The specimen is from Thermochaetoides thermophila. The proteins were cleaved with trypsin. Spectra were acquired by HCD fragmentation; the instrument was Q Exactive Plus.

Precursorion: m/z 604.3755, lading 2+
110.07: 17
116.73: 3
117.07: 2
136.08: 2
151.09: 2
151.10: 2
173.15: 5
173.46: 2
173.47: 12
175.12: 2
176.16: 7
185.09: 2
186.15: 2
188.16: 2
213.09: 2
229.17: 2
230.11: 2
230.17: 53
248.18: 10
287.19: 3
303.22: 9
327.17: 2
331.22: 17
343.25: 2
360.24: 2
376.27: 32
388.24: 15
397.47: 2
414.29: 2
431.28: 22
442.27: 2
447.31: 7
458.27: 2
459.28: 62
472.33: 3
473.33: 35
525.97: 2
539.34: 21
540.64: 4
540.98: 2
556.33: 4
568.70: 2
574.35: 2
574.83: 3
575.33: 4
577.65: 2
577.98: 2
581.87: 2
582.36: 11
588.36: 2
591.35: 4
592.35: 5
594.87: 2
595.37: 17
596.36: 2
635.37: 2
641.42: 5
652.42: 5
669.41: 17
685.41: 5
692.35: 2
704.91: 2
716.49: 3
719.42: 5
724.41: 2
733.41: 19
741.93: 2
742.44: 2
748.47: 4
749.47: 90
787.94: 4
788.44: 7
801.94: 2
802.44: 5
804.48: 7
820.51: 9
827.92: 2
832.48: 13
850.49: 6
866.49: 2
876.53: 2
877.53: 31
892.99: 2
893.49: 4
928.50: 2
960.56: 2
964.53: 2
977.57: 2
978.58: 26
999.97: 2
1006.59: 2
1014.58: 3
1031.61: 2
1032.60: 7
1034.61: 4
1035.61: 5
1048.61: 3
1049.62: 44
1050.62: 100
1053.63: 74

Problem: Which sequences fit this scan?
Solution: (+229.16)-TGAPLYK(+229.16)
Match confidence: confident

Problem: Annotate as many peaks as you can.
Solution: [(136.08, "imm Y"), (230.17, "whole tag"), (303.22, "a_1"), (331.22, "b_1"), (360.24, "a_2"), (376.27, "y_1"), (388.24, "b_2"), (431.28, "a_3"), (459.28, "b_3"), (539.34, "y_2"), (556.33, "b_4"), (595.37, "parent-H2O++"), (641.42, "a_5"), (652.42, "y_3"), (669.41, "b_5"), (749.47, "y_4"), (804.48, "a_6"), (820.51, "y_5"), (832.48, "b_6"), (877.53, "y_6")]

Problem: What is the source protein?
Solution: ribose-phosphate diphosphokinase (CTHT_0004740, G0RXY6, Chaetomium thermophilum), residues 110 to 116.

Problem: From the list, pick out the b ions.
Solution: b1, b2, b3, b4, b5 and b6.

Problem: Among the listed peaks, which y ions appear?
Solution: y1, y2, y3, y4, y5 and y6.